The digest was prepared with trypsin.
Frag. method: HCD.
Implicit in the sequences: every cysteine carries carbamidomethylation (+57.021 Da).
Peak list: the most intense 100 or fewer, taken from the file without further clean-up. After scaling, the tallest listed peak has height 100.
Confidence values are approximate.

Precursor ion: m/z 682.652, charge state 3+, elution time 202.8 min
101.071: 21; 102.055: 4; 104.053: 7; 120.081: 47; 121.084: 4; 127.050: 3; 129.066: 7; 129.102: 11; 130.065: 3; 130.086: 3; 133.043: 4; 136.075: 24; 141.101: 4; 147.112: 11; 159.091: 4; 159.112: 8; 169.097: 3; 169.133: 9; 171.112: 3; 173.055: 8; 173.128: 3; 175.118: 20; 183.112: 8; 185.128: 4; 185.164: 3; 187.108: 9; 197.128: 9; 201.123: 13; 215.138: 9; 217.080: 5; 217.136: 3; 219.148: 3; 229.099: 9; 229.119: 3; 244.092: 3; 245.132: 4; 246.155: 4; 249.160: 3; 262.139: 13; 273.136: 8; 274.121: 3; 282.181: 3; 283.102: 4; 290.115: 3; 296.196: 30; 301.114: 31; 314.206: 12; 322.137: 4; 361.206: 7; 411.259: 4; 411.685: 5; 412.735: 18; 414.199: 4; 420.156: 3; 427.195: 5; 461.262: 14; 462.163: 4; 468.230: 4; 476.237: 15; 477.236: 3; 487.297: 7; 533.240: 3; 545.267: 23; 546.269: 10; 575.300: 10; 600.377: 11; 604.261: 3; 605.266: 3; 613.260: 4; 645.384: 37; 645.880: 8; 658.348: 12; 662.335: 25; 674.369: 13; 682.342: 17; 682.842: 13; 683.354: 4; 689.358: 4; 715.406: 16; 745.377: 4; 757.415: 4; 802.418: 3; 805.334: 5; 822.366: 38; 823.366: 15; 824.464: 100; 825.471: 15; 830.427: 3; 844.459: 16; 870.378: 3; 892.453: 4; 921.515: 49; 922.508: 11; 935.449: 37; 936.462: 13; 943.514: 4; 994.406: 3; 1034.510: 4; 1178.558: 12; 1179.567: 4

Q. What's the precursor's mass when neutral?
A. 2044.934 Da; that is (m/z − 1.00728) times 3.

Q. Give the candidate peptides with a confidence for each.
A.
1) GDQIGSYFGSVLCSVDVDK (confidence 0.99)

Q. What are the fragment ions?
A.
| m/z | ion |
|---|---|
| 147.112 | y1 |
| 262.139 | y2 |
| 361.206 | y3 |
| 476.237 | y4 |
| 575.300 | y5 |
| 662.335 | y6 |
| 822.366 | y7 |
| 411.685 | y7++ |
| 935.449 | y8 |
| 468.230 | y8++ |
| 1034.510 | y9 |
| 1178.558 | y11 |
| 173.055 | b2 |
| 301.114 | b3 |
| 414.199 | b4 |
| 129.102 | y1-H2O |
| 130.086 | y1-NH3 |
| 805.334 | y7-NH3 |
| 283.102 | b3-H2O |
| 462.163 | internal-CSVD |
| 101.071 | imm Q |
| 120.081 | imm F |
| 133.043 | imm C(cam) |
| 136.075 | imm Y |
| 121.084 | imm F iso1 |
| 477.236 | y4 iso1 |
| 823.366 | y7 iso1 |
| 1179.567 | y11 iso1 |

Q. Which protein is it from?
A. Integrin alpha-2 (ITGA2, P17301), residues 484 to 502.

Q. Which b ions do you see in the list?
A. b2, b3 and b4.